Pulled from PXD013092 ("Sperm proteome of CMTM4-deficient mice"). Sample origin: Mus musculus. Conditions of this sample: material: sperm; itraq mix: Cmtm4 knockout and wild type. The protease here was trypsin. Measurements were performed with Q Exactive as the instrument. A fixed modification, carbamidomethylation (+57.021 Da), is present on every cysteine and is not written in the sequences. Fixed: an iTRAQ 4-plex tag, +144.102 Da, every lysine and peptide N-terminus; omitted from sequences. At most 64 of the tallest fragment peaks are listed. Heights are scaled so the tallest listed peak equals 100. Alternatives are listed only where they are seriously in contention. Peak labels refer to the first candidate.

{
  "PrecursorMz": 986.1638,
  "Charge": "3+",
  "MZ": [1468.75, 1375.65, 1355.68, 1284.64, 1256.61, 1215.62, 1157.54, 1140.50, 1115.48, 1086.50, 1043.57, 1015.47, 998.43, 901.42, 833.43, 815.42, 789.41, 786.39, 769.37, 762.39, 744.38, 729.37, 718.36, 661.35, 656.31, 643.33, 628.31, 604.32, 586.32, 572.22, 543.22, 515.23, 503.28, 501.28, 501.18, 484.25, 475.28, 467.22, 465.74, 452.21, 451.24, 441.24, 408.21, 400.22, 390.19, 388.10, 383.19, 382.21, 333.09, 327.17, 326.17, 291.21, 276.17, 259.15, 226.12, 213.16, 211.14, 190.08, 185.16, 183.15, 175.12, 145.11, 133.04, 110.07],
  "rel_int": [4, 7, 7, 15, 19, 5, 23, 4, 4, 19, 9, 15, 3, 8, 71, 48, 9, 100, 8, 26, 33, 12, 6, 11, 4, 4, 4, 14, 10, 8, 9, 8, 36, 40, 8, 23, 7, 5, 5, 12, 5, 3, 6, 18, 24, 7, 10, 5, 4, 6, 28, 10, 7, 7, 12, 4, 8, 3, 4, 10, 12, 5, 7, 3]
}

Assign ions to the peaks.
175.12 y1+
276.17 y2+
501.28 y4+
729.37 y6+
786.39 y7+
901.42 y8+
1015.47 y9+
1086.50 y10+
1157.54 y11+
1256.61 y12+
1355.68 y13+
1468.75 y14+
259.15 b1+
390.19 b2+
503.28 b3+
604.32 b4+
661.35 b5+
762.39 b6+
833.43 b7+
1043.57 b9+
1215.62 b11+
1375.65 b12+
484.25 y4-NH3+
769.37 y7-NH3+
998.43 y9-NH3+
1140.50 y11-NH3+
586.32 b4-H2O+
643.33 b5-H2O+
744.38 b6-H2O+
815.42 b7-H2O+
475.28 a3+
183.15 internal PL-CO
185.16 internal LV-CO
211.14 internal PL
213.16 internal LV
226.12 internal PQ
326.17 internal PLD
327.17 internal PQT
333.09 internal DGC
383.19 internal PLDG
543.22 internal PLDGC
656.31 internal PLDGCI
133.04 Imm-C(cam)
145.11 cleaved tag

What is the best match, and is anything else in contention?
NMITGTAPLDGCILVVAANDGPMPQTR
How sure: 0.99

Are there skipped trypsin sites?
No site was missed.

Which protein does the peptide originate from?
Elongation factor Tu, mitochondrial (Tufm, Q8BFR5), residues 136 to 162.

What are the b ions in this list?
b1, b2, b3, b4, b5, b6, b7, b9, b11 and b12.